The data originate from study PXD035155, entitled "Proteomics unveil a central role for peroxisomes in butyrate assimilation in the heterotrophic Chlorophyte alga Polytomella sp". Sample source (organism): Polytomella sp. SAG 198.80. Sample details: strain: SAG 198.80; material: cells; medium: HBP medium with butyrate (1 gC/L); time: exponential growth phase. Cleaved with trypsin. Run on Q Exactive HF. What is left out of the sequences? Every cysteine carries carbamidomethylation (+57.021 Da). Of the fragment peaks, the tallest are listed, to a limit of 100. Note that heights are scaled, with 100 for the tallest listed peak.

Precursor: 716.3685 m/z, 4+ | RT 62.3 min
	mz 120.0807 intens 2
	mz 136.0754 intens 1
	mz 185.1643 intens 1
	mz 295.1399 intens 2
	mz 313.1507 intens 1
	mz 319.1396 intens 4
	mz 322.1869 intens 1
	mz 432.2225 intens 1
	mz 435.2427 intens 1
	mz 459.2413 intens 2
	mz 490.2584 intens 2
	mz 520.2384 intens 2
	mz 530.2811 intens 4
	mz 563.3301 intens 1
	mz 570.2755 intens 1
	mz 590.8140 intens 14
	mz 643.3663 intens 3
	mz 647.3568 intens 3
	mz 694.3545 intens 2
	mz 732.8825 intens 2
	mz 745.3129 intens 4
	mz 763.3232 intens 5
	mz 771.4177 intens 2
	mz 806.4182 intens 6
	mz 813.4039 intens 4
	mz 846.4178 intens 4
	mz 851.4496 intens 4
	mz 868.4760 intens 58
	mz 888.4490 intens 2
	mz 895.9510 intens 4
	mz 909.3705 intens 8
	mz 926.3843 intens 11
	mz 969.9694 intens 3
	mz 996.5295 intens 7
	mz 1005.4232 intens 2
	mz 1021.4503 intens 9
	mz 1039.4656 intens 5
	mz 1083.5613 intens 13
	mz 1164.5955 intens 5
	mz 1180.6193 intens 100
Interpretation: SNM(ox)LETAYLVLFGNLPSQPQLAHFR (confidence 99%)
PTMs: oxidation on M3
Elemental formula: C130H200N34O37S
Bond coverage: 15 of 24
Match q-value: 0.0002
Source protein: Citrate synthase (PPAR00522_LOCUS16963, A0A7S0VEM7)
Location: 112-136
Observed mass: 2861.445 Da
Ion assignments:
1180.62	y10
868.48	y7
590.81	y10++
1083.56	y9
926.38	b8
1021.45	b9-H2O
909.37	b8-NH3
996.53	y8
806.42	y14++
763.32	b7
1039.47	b9
745.31	b7-H2O
319.14	internal FGN
851.45	y7-NH3
530.28	y4
643.37	y5
647.36	y11++
771.42	y6
459.24	y3
732.88	y13++
490.26	y8-NH3++
120.08	immonium F
295.14	internal PSQ-H2O
136.08	immonium Y
313.15	internal PSQ
432.22	internal LFGN
322.19	y2